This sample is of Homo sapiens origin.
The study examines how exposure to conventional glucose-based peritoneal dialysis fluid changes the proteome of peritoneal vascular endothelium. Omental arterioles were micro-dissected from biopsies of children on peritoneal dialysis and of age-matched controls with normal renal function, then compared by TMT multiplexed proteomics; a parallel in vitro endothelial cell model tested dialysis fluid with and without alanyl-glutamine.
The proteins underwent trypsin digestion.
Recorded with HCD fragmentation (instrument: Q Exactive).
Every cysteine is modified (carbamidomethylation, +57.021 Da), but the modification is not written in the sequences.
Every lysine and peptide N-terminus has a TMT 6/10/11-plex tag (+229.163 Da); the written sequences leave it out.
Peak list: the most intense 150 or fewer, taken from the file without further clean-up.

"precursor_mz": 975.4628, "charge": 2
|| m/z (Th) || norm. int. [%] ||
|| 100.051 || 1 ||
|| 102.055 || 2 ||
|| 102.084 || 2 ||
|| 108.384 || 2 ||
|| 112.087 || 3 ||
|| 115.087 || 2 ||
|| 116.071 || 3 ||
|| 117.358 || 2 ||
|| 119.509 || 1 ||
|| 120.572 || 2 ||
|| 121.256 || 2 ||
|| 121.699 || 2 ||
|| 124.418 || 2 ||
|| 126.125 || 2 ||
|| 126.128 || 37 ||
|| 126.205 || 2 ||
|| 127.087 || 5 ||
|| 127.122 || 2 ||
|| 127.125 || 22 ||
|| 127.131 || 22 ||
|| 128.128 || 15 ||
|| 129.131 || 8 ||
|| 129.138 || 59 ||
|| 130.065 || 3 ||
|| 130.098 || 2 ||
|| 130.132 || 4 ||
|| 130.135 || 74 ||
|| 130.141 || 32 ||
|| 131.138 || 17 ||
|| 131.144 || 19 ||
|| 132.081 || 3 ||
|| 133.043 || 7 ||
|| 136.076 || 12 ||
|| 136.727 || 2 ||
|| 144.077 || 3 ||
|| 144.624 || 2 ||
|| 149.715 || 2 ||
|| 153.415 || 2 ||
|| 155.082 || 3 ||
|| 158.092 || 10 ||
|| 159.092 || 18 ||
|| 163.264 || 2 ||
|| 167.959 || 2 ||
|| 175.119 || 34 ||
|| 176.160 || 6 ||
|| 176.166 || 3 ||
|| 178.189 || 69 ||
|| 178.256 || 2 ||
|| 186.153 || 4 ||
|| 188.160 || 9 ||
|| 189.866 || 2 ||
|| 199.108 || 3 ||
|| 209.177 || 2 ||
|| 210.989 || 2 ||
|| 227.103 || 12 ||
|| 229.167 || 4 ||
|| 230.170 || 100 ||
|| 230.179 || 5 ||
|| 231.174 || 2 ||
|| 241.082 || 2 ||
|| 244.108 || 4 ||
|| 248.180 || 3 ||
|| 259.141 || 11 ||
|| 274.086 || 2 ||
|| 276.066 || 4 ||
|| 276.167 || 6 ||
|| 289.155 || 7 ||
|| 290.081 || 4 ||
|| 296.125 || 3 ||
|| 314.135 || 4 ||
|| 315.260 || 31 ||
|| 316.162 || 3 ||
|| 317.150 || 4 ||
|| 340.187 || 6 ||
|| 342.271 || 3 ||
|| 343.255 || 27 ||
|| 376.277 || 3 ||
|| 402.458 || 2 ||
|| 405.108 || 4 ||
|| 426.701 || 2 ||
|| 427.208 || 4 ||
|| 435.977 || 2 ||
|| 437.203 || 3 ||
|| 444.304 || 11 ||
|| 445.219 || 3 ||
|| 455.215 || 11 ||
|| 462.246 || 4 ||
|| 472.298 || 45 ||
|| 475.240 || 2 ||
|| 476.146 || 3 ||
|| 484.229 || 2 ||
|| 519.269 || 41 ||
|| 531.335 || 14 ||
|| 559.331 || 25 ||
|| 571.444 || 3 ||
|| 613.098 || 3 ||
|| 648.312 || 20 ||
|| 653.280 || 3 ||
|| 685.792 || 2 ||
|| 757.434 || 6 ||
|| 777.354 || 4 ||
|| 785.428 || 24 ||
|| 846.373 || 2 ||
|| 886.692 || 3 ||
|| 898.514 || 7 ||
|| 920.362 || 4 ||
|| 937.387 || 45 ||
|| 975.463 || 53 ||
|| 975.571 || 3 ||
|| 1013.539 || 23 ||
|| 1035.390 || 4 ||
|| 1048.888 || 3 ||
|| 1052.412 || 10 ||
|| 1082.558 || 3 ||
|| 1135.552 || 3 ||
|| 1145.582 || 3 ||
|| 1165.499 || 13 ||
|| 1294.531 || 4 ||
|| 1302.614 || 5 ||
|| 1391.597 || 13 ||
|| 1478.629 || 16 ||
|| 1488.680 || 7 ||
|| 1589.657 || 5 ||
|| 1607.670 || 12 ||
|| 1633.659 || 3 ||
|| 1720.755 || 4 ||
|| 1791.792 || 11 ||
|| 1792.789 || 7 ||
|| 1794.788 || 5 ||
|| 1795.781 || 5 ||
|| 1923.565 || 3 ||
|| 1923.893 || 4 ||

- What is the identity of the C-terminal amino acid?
  It is arginine (R).

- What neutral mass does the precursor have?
  The expression (m/z − 1.00728) × 2 evaluates to 1948.911 Da.

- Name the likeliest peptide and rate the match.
  1) IESPELDCEEGWTR (confident)

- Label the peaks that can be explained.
  Imm-E 102.055, Imm-R-NH3 112.087, reporter 126.125, reporter 126.128, reporter 127.122, reporter 127.125, reporter 127.131, reporter 128.128, reporter 129.131, reporter 129.138, reporter 130.132, reporter 130.135, reporter 130.141, reporter 131.138, reporter 131.144, Imm-C(cam) 133.043, y1-NH3 158.092, Imm-W 159.092, y1 175.119, PE-CO internal 199.108, PE internal 227.103, tag ion 230.170, tag ion iso1 231.174, GW internal 244.108, y2-NH3 259.141, DC internal 276.066, y2 276.167, CE internal 290.081, ESP-H2O internal 296.125, ESP internal 314.135, a1 315.260, PEL internal 340.187, b1 343.255, DCE internal 405.108, a2 444.304, y3-NH3 445.219, PELD internal 455.215, y3 462.246, b2 472.298, CEEG internal 476.146, y4 519.269, a3 531.335, b3 559.331, y5 648.312, a5 757.434, y6 777.354, b5 785.428, b6 898.514, y7-NH3 920.362, y7 937.387, precursor²⁺ 975.463, b7 1013.539, y8-NH3 1035.390, y8 1052.412, y9 1165.499, y10 1294.531, b9 1302.614, y11 1391.597, y12 1478.629, b11 1488.680, y13-H2O 1589.657, y13 1607.670

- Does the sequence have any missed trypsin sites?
  None.